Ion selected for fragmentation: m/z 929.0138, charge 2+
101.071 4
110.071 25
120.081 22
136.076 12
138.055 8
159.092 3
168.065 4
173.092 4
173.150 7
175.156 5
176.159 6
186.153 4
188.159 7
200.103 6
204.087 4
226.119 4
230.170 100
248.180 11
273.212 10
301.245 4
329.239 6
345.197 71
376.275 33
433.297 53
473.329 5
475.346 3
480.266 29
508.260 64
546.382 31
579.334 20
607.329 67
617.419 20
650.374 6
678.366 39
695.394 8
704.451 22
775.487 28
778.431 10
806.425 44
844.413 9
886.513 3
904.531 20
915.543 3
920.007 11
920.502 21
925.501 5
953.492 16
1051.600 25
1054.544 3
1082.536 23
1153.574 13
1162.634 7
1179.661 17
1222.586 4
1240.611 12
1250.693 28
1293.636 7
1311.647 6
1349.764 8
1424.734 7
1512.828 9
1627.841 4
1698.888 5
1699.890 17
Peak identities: 376.28 [y1]; 433.30 [y2]; 546.38 [y3]; 617.42 [y4]; 704.45 [y5]; 775.49 [y6]; 904.53 [y7]; 1051.60 [y8]; 1179.66 [y9]; 1250.69 [y10]; 1349.76 [y11]; 1512.83 [y12]; 345.20 [b1]; 508.26 [b2]; 607.33 [b3]; 678.37 [b4]; 806.43 [b5]; 953.49 [b6]; 1082.54 [b7]; 1153.57 [b8]; 1240.61 [b9]; 1311.65 [b10]; 1424.73 [b11]; 886.51 [y7-H2O]; 1162.63 [y9-NH3]; 1222.59 [b9-H2O]; 1293.64 [b10-H2O]; 480.27 [a2]; 579.33 [a3]; 650.37 [a4]; 778.43 [a5]; 925.50 [a6]; 1054.54 [a7]; 920.01 [parent-H2O++]; 920.50 [parent-NH3++]; 200.10 [AQ internal]; 101.07 [immonium Q]; 120.08 [immonium F]; 136.08 [immonium Y]; 230.17 [intact tag]
Possible identities: {"(+229.16)-DYVAQFEASALGK(+229.16)": 0.99}
Modified residues: a TMT 6/10/11-plex tag on the N-terminus and a TMT 6/10/11-plex tag on K13
Calculated mass: 1856.0086 Da
Share of listed intensity explained: 85%
Bond coverage: 12 of 12
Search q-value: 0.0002
Order not fixed by the main ion series: none

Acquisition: Taxon: Canis lupus. Experimental condition: material: serum. Enzyme used for proteolysis: trypsin. The data come from Q Exactive.